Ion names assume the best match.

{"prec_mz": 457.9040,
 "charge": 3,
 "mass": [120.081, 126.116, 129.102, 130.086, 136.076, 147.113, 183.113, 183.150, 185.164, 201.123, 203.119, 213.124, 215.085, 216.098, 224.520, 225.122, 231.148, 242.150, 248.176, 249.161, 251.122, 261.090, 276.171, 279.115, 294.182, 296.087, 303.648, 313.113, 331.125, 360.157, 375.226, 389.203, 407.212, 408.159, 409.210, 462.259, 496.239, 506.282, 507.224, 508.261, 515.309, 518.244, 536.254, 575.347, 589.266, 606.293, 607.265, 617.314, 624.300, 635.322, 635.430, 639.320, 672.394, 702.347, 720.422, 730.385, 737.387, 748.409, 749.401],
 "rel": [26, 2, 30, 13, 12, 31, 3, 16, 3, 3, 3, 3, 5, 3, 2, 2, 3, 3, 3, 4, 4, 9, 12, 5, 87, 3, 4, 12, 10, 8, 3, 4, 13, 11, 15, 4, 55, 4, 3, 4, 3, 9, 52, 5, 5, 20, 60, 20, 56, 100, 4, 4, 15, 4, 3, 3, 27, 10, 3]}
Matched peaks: 147.113: y1, 294.182: y2, 409.210: y3, 496.239: y4, 624.300: y5, 737.387: y6, 276.171: b2, 407.212: b3, 536.254: b4, 635.322: b5, 748.409: b6, 129.102: y1-H2O, 130.086: y1-NH3, 606.293: y5-H2O, 607.265: y5-NH3, 303.648: y5-H2O(2+), 389.203: b3-H2O, 518.244: b4-H2O, 617.314: b5-H2O, 248.176: a2, 508.261: a4, 216.098: internal-QS, 242.150: internal-LQ, 251.122: internal-FM-CO, 261.090: internal-ME, 279.115: internal-FM, 313.113: internal-QSD-H2O, 331.125: internal-QSD, 360.157: internal-MEV, 408.159: internal-FME, 507.224: internal-FMEV, 120.081: immonium F
Suggested sequence: KFMEVLQSDFK - 99%
Formula: C63H98N14O18S; Precursor mass error: -0.2 ppm; Explained intensity: 85%; Bonds covered: 9 of 10; Organism: Trichoplusia ni; Residues whose order the peaks leave open: K1-F2

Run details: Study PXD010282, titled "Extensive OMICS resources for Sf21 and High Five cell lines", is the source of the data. Species listed for the study: Spodoptera frugiperda and Trichoplusia ni. The sample: strain: High Five; material: cells; extract: tryptic peptides, high pH reversed-phase prefractionated; method: MaxQuant Andromeda peak list, HCD FTMS. The proteins had been digested by trypsin. Fragment m/z values are singly charged equivalents where a charge could be assigned, and as recorded otherwise.